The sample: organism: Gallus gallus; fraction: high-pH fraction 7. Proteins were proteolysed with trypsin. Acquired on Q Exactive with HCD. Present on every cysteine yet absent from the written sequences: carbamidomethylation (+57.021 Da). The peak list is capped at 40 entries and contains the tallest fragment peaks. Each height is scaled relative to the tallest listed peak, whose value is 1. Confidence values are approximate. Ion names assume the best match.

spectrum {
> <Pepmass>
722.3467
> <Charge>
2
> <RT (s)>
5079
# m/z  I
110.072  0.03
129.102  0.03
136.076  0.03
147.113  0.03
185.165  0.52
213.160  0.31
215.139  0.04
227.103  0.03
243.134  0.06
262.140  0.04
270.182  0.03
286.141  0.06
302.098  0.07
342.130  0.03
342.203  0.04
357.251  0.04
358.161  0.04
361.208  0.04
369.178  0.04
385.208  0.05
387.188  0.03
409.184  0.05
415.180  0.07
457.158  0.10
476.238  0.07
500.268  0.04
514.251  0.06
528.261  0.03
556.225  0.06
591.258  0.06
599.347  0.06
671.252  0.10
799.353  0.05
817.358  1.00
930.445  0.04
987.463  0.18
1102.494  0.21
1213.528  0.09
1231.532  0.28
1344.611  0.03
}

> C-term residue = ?
K (lysine).

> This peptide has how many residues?
Residue count: 13.

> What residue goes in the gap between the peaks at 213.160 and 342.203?
The peaks are 129.043 apart, matching glutamate (E) with residue mass 129.043.

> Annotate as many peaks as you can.
y1-H2O = 129.10; y1 = 147.11; a2 = 185.17; b2 = 213.16; int(LE-CO) = 215.14; int(PE) = 227.10; int(LE) = 243.13; y2 = 262.14; int(DGL) = 286.14; int(EDG) = 302.10; int(PED) = 342.13; b3 = 342.20; int(LED) = 358.16; y3 = 361.21; y7 2+ = 409.18; int(LEDG) = 415.18; int(PEDD) = 457.16; y4 = 476.24; b5 = 514.25; int(PEDDV) = 556.23; y5 = 591.26; int(PEDDVD) = 671.25; y7-H2O = 799.35; y7 = 817.36; y8 = 930.45; y9 = 987.46; y10 = 1102.49; y11-H2O = 1213.53; y11 = 1231.53; y12 = 1344.61

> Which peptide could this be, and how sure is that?
VLEDGLPEDDVDK, secure